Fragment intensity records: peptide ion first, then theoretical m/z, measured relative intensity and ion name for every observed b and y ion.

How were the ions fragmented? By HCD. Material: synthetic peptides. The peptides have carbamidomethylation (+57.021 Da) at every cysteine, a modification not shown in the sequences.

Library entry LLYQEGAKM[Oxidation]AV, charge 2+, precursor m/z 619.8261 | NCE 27
118.09 (90) "y1", 189.12 (140) "y2", 227.18 (929) "b2", 336.16 (140) "y3", 390.24 (160) "b3"
425.21 (60) "y8++", 452.25 (20) "b8++", 464.25 (220) "y4", 506.74 (390) "y9++", 518.30 (100) "b4"
525.77 (110) "b9++", 535.29 (90) "y5", 561.29 (120) "b10++", 563.28 (50) "y10++", 592.31 (589) "y6"
647.34 (90) "b5", 704.36 (80) "b6", 721.35 (649) "y7", 775.40 (110) "b7", 849.41 (320) "y8"
903.49 (210) "b8", 1012.48 (999) "y9", 1050.53 (110) "b9", 1121.57 (90) "b10", 1125.56 (120) "y10"

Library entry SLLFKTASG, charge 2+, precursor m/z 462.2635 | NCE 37
163.07 (320) "y2", 201.12 (999) "b2", 234.11 (20) "y3", 314.21 (100) "b3", 335.16 (100) "y4"
362.21 (10) "y7++", 463.25 (729) "y5", 610.32 (579) "y6", 690.42 (20) "b6", 723.40 (180) "y7"

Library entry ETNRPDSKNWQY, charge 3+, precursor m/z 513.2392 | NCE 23
182.08 (999) "y1", 231.10 (50) "b2", 310.14 (30) "y2", 413.20 (20) "y6++", 496.22 (110) "y3"
519.24 (50) "y8++", 521.75 (40) "b9++", 610.26 (20) "y4", 614.79 (569) "b10++", 654.31 (400) "y10++"
678.82 (290) "b11++", 704.83 (160) "y11++", 713.32 (20) "b6", 738.36 (30) "y5", 800.35 (20) "b7"
825.39 (50) "y6", 1037.47 (30) "y8"

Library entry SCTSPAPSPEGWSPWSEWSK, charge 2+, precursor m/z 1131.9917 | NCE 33
147.11 (90) "y1", 234.14 (240) "y2", 248.07 (480) "b2", 349.12 (180) "b3", 420.22 (290) "y3"
436.15 (120) "b4", 533.20 (70) "b5", 549.27 (130) "y4", 604.24 (180) "b6", 636.30 (310) "y5"
701.29 (30) "b7", 738.33 (490) "y12++", 781.85 (80) "y13++", 788.32 (80) "b8", 822.38 (110) "y6"
830.38 (569) "y14++", 865.89 (90) "y15++", 914.42 (360) "y16++", 919.43 (999) "y7", 957.94 (100) "y17++"
1006.46 (649) "y8", 1014.42 (40) "b10", 1071.44 (10) "b11", 1192.54 (120) "y9", 1249.56 (310) "y10"
1257.52 (30) "b12", 1344.55 (40) "b13", 1378.61 (50) "y11", 1475.66 (460) "y12", 1562.69 (80) "y13"
1659.74 (380) "y14", 1730.78 (20) "y15", 1827.83 (60) "y16"

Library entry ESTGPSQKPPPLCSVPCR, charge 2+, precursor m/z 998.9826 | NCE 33
175.12 (20) "y1", 432.20 (120) "y3", 543.27 (20) "y9++", 591.79 (50) "y10++", 618.30 (20) "y5"
655.84 (10) "y11++", 687.29 (20) "b7", 778.33 (10) "y6", 811.91 (20) "y14++", 815.39 (40) "b8"
840.42 (20) "y15++", 890.95 (20) "y16++", 912.44 (50) "b9", 934.46 (20) "y17++", 988.47 (60) "y8"
1085.52 (130) "y9", 1182.58 (999) "y10", 1310.67 (80) "y11"

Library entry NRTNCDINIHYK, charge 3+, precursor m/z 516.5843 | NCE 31
147.11 (170) "y1", 224.12 (20) "y3++", 243.62 (100) "b4++", 271.15 (150) "b2", 280.66 (20) "y4++"
310.18 (240) "y2", 323.64 (130) "b5++", 337.68 (50) "y5++", 372.20 (70) "b3", 381.15 (190) "b6++"
394.23 (90) "y6++", 437.70 (20) "b7++", 447.24 (360) "y3", 451.74 (10) "y7++", 486.24 (410) "b4"
531.76 (30) "y8++", 551.26 (20) "b9++", 560.32 (210) "y4", 619.79 (60) "b10++", 646.27 (90) "b5"
674.36 (769) "y5", 717.35 (20) "y11++", 761.30 (999) "b6", 787.45 (210) "y6", 874.38 (90) "b7"
902.47 (140) "y7", 988.43 (110) "b8", 1101.51 (90) "b9"

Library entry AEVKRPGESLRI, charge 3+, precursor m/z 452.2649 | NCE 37
201.09 (416) "b2", 288.20 (55) "y2", 386.22 (42) "y7++", 401.29 (28) "y3", 464.27 (250) "y8++"
488.32 (166) "y4", 528.32 (721) "y9++", 577.85 (999) "y10++", 617.36 (42) "y5", 642.38 (305) "y11++"
674.38 (97) "y6", 771.44 (624) "y7"

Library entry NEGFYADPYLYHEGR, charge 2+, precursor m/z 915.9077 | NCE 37
175.12 (30) "y1", 232.14 (90) "y2", 244.09 (380) "b2", 301.11 (240) "b3", 361.18 (50) "y3"
448.18 (30) "b4", 498.24 (110) "y4", 517.76 (40) "y8++", 661.31 (120) "y5", 774.39 (70) "y6"
937.45 (50) "y7", 1034.51 (999) "y8", 1149.53 (100) "y9", 1220.57 (110) "y10", 1383.63 (100) "y11"
1587.72 (20) "y13"

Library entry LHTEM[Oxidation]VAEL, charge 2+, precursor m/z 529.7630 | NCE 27
132.10 (509) "y1", 251.15 (50) "b2", 261.14 (160) "y2", 314.64 (160) "b5++", 332.18 (70) "y3"
352.20 (30) "b3", 364.18 (220) "b6++", 399.69 (320) "b7++", 464.22 (180) "b8++", 481.24 (60) "b4"
628.28 (460) "b5", 727.34 (999) "b6", 798.38 (869) "b7", 927.42 (849) "b8"